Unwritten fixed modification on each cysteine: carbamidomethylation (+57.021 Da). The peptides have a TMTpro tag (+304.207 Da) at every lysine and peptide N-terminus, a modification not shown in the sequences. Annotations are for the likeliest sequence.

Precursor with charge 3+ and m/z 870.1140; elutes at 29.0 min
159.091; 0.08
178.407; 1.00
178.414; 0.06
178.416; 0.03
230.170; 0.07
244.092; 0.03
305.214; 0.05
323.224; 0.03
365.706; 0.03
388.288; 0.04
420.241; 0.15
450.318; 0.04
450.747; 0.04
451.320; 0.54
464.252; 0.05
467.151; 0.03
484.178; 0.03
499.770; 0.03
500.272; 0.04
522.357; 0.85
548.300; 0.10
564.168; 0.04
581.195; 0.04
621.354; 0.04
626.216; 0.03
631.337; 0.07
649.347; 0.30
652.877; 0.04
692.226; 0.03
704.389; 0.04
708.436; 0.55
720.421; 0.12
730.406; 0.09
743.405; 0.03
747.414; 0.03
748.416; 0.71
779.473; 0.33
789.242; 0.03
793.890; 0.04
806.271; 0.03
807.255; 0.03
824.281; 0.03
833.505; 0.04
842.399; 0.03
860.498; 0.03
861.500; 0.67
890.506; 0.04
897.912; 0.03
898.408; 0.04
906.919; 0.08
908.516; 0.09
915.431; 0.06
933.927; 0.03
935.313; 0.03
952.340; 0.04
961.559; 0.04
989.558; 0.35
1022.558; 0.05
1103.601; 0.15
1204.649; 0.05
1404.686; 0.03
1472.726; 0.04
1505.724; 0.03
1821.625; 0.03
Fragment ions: immonium W at 159.091; NE internal at 244.092; cleaved tag at 305.214; b1+ at 420.241; y1+ at 451.320; y2+ at 522.357; b2+ at 548.300; a3+ at 621.354; b3-H2O+ at 631.337; b3+ at 649.347; y3+ at 708.436; a4+ at 720.421; b4-H2O+ at 730.406; b4+ at 748.416; y4+ at 779.473; a5+ at 833.505; b5+ at 861.500; y5-H2O+ at 890.506; y5+ at 908.516; a6+ at 961.559; b6+ at 989.558; y6+ at 1022.558; b7+ at 1103.601; b8+ at 1204.649; y10+ at 1404.686; b11+ at 1472.726; y11+ at 1505.724
Interpretation: DQTVIQNTD(-h2o)GNNNEAWAK, probability 0.85
Mods: dehydration on D9 | Theoretical neutral mass: 2607.3174 Da | Intensity explained: 70% | Organism: Bos taurus | Neutral mass: 2607.320 Da | Stretches of unproven order: D9-N11

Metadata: The sample is from Homo sapiens. Sample conditions: strain: HCT116; material: cell lysate; extract: soluble fraction after 48-58 °C heat gradient; multiplexed treatments: water control, O-acetyl-ADP-ribose, ADP-ribose, nicotinamide, NAD, AMP (1 mM each). The peptides result from digestion with trypsin. MS2 spectra: HCD, acquired on Orbitrap Fusion Lumos.